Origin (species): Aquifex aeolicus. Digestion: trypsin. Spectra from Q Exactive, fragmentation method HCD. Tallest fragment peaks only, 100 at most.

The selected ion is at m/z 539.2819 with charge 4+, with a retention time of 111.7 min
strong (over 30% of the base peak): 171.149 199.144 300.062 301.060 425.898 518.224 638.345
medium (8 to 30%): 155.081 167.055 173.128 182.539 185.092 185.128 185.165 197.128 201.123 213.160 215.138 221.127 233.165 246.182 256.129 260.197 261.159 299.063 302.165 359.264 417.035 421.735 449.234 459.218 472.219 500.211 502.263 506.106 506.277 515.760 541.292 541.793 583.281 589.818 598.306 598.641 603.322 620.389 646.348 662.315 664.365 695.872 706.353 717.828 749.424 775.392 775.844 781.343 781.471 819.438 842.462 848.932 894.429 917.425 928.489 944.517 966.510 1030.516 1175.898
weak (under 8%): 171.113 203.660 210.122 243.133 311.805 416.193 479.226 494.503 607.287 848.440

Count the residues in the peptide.
The peptide has 19 residues.

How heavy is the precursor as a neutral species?
First m/z − 1.00728, then × 4: 2153.098 Da.

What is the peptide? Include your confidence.
VVYPGTFDPPHYGHLDIVK
Estimated confidence: secure, 99%

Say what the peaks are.
| m/z | ion |
|---|---|
| 246.182 | y2 |
| 359.264 | y3 |
| 261.159 | y7 3+ |
| 944.517 | y8 |
| 541.292 | y9 2+ |
| 589.818 | y10 2+ |
| 638.345 | y11 2+ |
| 425.898 | y11 3+ |
| 598.306 | y16 3+ |
| 199.144 | b2 |
| 171.149 | a2 |
| 256.129 | int(PGT) |
| 518.224 | int(PGTFD) |
| 541.793 | y9 2+ M+1 |
| 598.641 | y16 3+ M+1 |

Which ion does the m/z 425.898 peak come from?
The ion observed at m/z 425.898 is y11 3+. It represents the last 11 residues (PPHYGHLDIVK), charge 3+.

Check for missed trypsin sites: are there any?
No site was missed.

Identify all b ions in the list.
b2.